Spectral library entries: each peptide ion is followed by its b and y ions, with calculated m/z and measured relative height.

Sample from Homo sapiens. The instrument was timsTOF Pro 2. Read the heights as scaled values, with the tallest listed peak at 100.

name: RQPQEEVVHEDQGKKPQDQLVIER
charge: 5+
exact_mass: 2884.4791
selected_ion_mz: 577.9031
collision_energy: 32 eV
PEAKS
285.167 -- 92.8 b(2)+,
304.162 -- 46.4 y(2)+,
417.246 -- 100.0 y(3)+,
510.278 -- 59.6 b(4)+,
516.314 -- 81.3 y(4)+,
552.283 -- 56.0 b(9)++,
629.398 -- 15.7 y(5)+,
639.321 -- 25.3 b(5)+,
738.347 -- 54.8 b(12)++,
757.457 -- 77.7 y(6)+,
768.363 -- 33.7 b(6)+,
867.432 -- 25.3 b(7)+,
872.484 -- 45.2 y(7)+,
891.971 -- 45.8 y(15)++,
966.500 -- 35.5 b(8)+,
1097.595 -- 25.3 y(9)+

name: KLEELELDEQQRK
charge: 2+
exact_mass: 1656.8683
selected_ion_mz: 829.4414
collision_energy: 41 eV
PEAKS
303.214 -- 81.7 y(2)+,
431.272 -- 100.0 y(3)+,
500.271 -- 45.2 b(4)+,
559.331 -- 58.7 y(4)+,
613.356 -- 52.4 b(5)+,
688.374 -- 65.9 y(5)+,
742.398 -- 67.5 b(6)+,
803.401 -- 78.6 y(6)+,
855.482 -- 44.4 b(7)+,
916.485 -- 38.9 y(7)+,
970.509 -- 39.7 b(8)+,
1045.527 -- 78.6 y(8)+,
1099.552 -- 41.3 b(9)+,
1158.611 -- 38.1 y(9)+,
1416.697 -- 38.1 y(11)+

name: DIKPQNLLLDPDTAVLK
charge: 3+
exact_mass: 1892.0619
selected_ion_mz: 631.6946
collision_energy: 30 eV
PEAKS
348.687 -- 75.9 b(6)++,
357.213 -- 28.2 b(3)+,
359.265 -- 26.9 y(3)+,
372.219 -- 56.9 y(7)++,
405.229 -- 44.4 b(7)++,
429.732 -- 40.7 y(8)++,
461.771 -- 59.3 b(8)++,
518.313 -- 55.6 b(9)++,
531.350 -- 22.7 y(5)+,
575.827 -- 51.4 b(10)++,
582.325 -- 43.5 b(5)+,
646.377 -- 31.5 y(6)+,
696.367 -- 62.1 b(6)+,
743.430 -- 100.0 y(7)+,
767.909 -- 4.2 b(14)++,
809.452 -- 95.8 b(7)+,
832.983 -- 37.0 y(15)++,
858.457 -- 62.1 y(8)+,
922.536 -- 36.6 b(8)+,
971.541 -- 77.8 y(9)+,
1035.620 -- 20.4 b(9)+,
1084.625 -- 20.8 y(10)+,
1150.647 -- 32.4 b(10)+

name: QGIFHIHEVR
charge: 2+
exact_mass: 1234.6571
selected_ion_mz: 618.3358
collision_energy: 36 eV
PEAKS
274.187 -- 100.0 y(2)+,
403.230 -- 40.9 y(3)+,
540.289 -- 22.3 y(4)+,
583.299 -- 13.5 b(5)+,
653.373 -- 33.7 y(5)+,
696.383 -- 39.9 b(6)+,
790.432 -- 40.9 y(6)+,
937.500 -- 10.9 y(7)+,
1107.606 -- 28.5 y(9)+

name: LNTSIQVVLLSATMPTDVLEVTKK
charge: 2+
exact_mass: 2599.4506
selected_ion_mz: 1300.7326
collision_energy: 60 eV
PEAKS
376.255 -- 100.0 y(3)+,
475.324 -- 68.4 y(4)+,
529.298 -- 64.6 b(5)+,
604.366 -- 28.6 y(5)+,
756.425 -- 6.8 b(7)+,
816.519 -- 55.6 y(7)+,
855.493 -- 24.8 b(8)+,
968.578 -- 39.8 b(9)+,
1081.662 -- 13.5 b(10)+,
1129.646 -- 35.3 y(10)+,
1168.694 -- 30.1 b(11)+,
1260.687 -- 45.9 y(11)+,
1519.804 -- 18.0 y(14)+

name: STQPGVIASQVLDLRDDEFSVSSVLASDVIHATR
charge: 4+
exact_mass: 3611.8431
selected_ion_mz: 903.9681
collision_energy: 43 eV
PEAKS
276.167 -- 28.5 y(2)+,
347.204 -- 26.0 y(3)+,
471.220 -- 28.2 b(5)+,
484.263 -- 36.3 y(4)+,
485.259 -- 57.4 y(9)++,
541.801 -- 29.9 y(10)++,
570.288 -- 29.6 b(6)+,
591.336 -- 40.8 y(11)++,
597.347 -- 14.1 y(5)+,
634.852 -- 16.2 y(12)++,
678.367 -- 37.3 y(13)++,
683.372 -- 26.0 b(7)+,
696.415 -- 34.9 y(6)+,
727.902 -- 33.1 y(14)++,
754.409 -- 29.9 b(8)+,
783.436 -- 8.1 b(15)++,
811.442 -- 29.2 y(7)+,
844.952 -- 31.0 y(16)++,
898.463 -- 81.3 b(17)++,
898.474 -- 23.6 y(8)+,
962.984 -- 41.6 b(18)++,
969.500 -- 100.0 b(10)+,
969.511 -- 70.4 y(9)+,
1024.500 -- 15.5 y(19)++,
1082.595 -- 48.2 y(10)+,
1102.551 -- 10.9 y(20)++,
1159.093 -- 23.6 y(21)++,
1181.652 -- 13.0 b(12)+,
1181.664 -- 14.4 y(11)+,
1268.696 -- 41.9 y(12)+,
1273.148 -- 25.0 y(23)++,
1322.677 -- 16.2 b(25)++,
1322.682 -- 6.7 y(24)++,
1355.728 -- 20.1 y(13)+,
1430.228 -- 23.6 y(26)++,
1522.288 -- 27.1 y(28)++,
1541.828 -- 3.2 y(15)+